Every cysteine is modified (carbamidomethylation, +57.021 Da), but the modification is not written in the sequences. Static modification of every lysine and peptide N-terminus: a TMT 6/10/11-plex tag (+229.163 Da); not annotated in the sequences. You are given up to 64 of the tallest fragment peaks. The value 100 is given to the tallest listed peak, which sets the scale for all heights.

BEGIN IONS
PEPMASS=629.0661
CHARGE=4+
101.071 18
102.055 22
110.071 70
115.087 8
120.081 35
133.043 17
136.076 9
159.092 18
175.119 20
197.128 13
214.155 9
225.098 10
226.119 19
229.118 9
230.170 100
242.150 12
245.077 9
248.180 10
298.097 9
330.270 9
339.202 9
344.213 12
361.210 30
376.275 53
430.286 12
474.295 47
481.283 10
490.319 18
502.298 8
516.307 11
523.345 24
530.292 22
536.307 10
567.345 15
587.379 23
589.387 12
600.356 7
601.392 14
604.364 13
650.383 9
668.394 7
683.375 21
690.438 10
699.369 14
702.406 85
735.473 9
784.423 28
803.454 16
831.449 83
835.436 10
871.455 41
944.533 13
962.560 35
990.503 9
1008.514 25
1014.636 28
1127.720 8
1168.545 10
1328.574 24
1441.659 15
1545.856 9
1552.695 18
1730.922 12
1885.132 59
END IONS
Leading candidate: MILDELQICCHSTCFK
Estimated confidence: firm, 99%
Runners-up: n/a
Modifications: only the fixed ones
Monoisotopic mass: 2512.2352 Da
Matched intensity: 64%
Cleavages seen: 15 of 15
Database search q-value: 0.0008
Protein match: Sciellin (SCEL, O95171)
Position in protein: 634-649
Taxon: Homo sapiens
Peak annotations: imm Q 101.07, imm E 102.06, imm H 110.07, imm F 120.08, imm C(cam) 133.04, internal LQ-CO 214.16, internal HS 225.10, internal LD 229.12, whole tag 230.17, internal LQ 242.15, internal DE 245.08, internal CH 298.10, b1 361.21, y1 376.28, b2 474.30, y2 523.35, b3 587.38, y3 683.38, b4 702.41, y4 784.42, a5 803.45, b5 831.45, y5 871.46, b6 944.53, y6-H2O 990.50, y6 1008.51, y7 1168.55, y8 1328.57, y9 1441.66, y10-NH3 1552.70

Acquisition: This sample is of Homo sapiens origin. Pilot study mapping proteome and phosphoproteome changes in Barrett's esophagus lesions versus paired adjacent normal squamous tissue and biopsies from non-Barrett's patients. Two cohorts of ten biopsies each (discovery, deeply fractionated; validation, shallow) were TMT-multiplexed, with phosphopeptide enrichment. Recorded for this sample: material: esophageal biopsy; multiplexed: Barrett's esophagus, paired adjacent normal and non-Barrett's control biopsies. Cleaved with trypsin. Run on Q Exactive HF-X. Fragments with a clear isotope pattern were recalculated as singly charged ions.